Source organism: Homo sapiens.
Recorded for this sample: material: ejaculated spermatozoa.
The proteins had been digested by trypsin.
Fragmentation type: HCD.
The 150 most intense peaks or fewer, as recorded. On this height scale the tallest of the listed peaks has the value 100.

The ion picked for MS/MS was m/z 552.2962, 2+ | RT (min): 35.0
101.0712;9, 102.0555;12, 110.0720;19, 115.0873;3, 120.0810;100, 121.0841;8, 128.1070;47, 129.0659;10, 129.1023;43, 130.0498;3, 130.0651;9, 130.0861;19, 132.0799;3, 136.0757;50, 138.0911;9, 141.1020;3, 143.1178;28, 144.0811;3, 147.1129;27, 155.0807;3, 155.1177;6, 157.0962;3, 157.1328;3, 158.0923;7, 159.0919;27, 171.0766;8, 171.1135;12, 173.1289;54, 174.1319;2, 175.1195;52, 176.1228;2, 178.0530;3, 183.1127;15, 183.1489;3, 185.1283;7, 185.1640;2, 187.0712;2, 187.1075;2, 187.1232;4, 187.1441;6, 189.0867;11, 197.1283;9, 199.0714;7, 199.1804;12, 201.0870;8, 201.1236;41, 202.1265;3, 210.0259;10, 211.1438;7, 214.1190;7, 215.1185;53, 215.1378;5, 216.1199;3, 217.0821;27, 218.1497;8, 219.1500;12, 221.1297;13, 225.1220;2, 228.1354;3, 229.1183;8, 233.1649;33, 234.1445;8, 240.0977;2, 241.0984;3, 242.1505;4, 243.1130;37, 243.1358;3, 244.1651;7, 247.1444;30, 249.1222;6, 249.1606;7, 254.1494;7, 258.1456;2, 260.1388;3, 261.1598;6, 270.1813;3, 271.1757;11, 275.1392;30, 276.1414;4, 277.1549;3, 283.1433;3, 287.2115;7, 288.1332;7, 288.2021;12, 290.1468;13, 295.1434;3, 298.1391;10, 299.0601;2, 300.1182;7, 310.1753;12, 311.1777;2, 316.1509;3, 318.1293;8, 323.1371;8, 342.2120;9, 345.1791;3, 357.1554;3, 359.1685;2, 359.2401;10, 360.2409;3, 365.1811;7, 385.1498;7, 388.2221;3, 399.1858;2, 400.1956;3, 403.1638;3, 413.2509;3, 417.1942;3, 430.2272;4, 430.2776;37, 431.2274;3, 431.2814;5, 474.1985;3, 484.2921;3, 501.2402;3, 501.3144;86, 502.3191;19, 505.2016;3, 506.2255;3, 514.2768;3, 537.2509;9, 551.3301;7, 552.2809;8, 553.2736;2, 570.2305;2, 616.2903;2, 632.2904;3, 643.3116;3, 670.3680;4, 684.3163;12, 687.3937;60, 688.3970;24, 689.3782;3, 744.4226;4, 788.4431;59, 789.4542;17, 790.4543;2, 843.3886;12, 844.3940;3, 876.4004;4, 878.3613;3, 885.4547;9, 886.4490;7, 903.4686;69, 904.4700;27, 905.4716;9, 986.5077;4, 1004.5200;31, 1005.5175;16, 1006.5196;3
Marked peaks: {"501.3144": "y5", "903.4686": "y8", "687.3937": "y6", "788.4431": "y7", "173.1289": "a2", "175.1195": "y1", "201.1236": "b2", "430.2776": "y4", "1004.5200": "y9", "904.4700": "y8 isotope", "159.0919": "immonium W", "688.3970": "y6 isotope", "502.3191": "y5 isotope", "1005.5175": "y9 isotope", "183.1127": "b2-H2O", "288.2021": "y2", "271.1757": "y2-NH3", "298.1391": "b3-H2O", "359.2401": "y3", "342.2120": "y3-NH3", "905.4716": "y8 2nd isotope", "885.4547": "y8-H2O", "318.1293": "internal-TDT", "300.1182": "internal-TDT-H2O", "158.0923": "y1-NH3", "385.1498": "internal-DTW-H2O", "214.1190": "internal-AAA", "431.2814": "y4 isotope", "986.5077": "y9-H2O", "670.3680": "y6-NH3", "417.1942": "b4", "316.1509": "b3", "202.1265": "b2 isotope", "484.2921": "y5-NH3", "1006.5196": "y9 2nd isotope", "400.1956": "internal-WAAA", "403.1638": "internal-DTW", "360.2409": "y3 isotope", "413.2509": "y4-NH3", "474.1985": "internal-DTWA", "359.1685": "internal-TWA", "174.1319": "a2 isotope", "176.1228": "y1 isotope", "399.1858": "b4-H2O"}
Potential peptides:
1. VTDTWAAALR	0.99
Chemical formula: C49H78N14O15
Calculated monoisotopic mass: 1102.5771 Da
Mass error: +0.7 ppm
Backbone bonds with an ion: 9 of 9
Protein: Dynein regulatory complex protein 11 (IQCA1, Q86XH1)
Protein's organism: Homo sapiens
Residues whose order the peaks leave open: none